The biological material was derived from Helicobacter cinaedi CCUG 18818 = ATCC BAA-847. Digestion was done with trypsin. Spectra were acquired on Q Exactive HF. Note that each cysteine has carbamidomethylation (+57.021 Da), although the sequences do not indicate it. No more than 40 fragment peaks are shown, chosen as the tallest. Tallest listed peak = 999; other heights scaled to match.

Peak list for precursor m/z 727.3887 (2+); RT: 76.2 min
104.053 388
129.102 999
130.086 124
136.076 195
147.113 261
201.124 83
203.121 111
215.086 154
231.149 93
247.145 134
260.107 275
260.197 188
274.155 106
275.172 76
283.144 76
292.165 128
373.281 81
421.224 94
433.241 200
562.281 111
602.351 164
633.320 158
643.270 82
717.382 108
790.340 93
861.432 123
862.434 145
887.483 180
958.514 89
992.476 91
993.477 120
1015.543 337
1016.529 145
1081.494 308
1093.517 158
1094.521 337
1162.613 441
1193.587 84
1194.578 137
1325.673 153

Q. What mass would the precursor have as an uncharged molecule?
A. In daltons, 1452.763, from (m/z − 1.00728) × 2.

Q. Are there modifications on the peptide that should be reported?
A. No reportable modification.

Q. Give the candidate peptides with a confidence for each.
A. KYFGAGIDNDIIK - almost certain, 99%

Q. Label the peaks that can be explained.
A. 129.102 is y1-H2O | 1162.613 is y11 | 1015.543 is y10 | 1081.494 is b10 | 147.113 is y1 | 136.076 is Imm-Y | 260.197 is y2 | 887.483 is y8 | 602.351 is y5 | 1325.673 is y12 | 1194.578 is b11 | 292.165 is b2 | 130.086 is y1-NH3 | 717.382 is y6 | 274.155 is b2-H2O | 421.224 is b3-H2O | 958.514 is y9 | 373.281 is y3
Likely interfering peptide: GAMVTMDIAESAQK/2 at m/z 726.35, with 260.107 is b3 | 275.172 is y2 | 433.241 is y4 | 562.281 is y5 | 633.320 is y6 | 861.432 is y8 | 992.476 is y9 | 1093.517 is y10